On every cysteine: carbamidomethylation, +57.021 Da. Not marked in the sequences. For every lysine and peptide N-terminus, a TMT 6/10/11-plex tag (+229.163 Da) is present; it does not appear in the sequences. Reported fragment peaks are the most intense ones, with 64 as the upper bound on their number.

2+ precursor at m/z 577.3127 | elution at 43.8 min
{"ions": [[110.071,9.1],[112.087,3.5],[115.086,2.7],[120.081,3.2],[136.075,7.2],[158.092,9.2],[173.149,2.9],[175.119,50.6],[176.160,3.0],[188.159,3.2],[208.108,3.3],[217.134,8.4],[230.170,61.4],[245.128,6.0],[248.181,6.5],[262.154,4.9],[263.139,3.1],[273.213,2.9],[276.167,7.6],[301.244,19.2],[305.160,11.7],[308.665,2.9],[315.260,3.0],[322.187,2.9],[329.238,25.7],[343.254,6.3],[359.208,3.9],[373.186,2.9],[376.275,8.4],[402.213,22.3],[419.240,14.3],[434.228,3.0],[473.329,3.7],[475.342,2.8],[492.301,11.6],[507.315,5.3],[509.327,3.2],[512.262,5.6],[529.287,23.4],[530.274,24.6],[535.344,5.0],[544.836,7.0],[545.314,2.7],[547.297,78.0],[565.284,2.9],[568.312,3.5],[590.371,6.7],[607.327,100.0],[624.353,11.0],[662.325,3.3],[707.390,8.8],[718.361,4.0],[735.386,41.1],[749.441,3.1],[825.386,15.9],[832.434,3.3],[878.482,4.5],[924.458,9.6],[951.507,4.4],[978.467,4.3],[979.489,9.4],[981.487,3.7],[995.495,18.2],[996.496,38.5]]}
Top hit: VYDQPFR, probability 99%
PTMs: only the fixed ones
Elemental formula: C51[13C]4H81N12[15N]O14
Calculated monoisotopic mass: 1152.6130 Da
Error: -1.9 ppm
Matched intensity: 71%
Backbone bonds with an ion: 6 of 6
Source protein: CST complex subunit STN1 (Stn1, Q8K2X3)
Neutral mass: 1152.611 Da
Residues whose order the peaks leave open: none
Marked peaks: {"112.087": "immonium R-NH3", "120.081": "immonium F", "136.075": "immonium Y", "158.092": "y1-NH3+", "175.119": "y1+", "217.134": "PF-CO internal", "230.170": "intact tag", "245.128": "PF internal", "301.244": "a1+", "305.160": "y2-NH3+", "322.187": "y2+", "329.238": "b1+", "373.186": "QPF internal", "402.213": "y3-NH3+", "419.240": "y3+", "492.301": "b2+", "529.287": "y4-H2O+", "530.274": "y4-NH3+", "547.297": "y4+", "568.312": "precursor-H2O++", "607.327": "b3+", "662.325": "y5+", "707.390": "a4+", "718.361": "b4-NH3+", "735.386": "b4+", "825.386": "y6+", "832.434": "b5+"}

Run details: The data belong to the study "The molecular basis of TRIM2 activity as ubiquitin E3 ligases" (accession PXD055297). Species listed for the study: Homo sapiens and Mus musculus. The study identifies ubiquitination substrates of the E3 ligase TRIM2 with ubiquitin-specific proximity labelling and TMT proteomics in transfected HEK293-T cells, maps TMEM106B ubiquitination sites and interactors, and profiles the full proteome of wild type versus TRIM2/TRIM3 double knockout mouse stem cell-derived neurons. Experimental condition: method: TMT isobaric labelling, high pH reversed-phase fractionation, nanoLC-MS/MS DDA; fraction: fraction 10. Digest: trypsin. Fragmentation | HCD.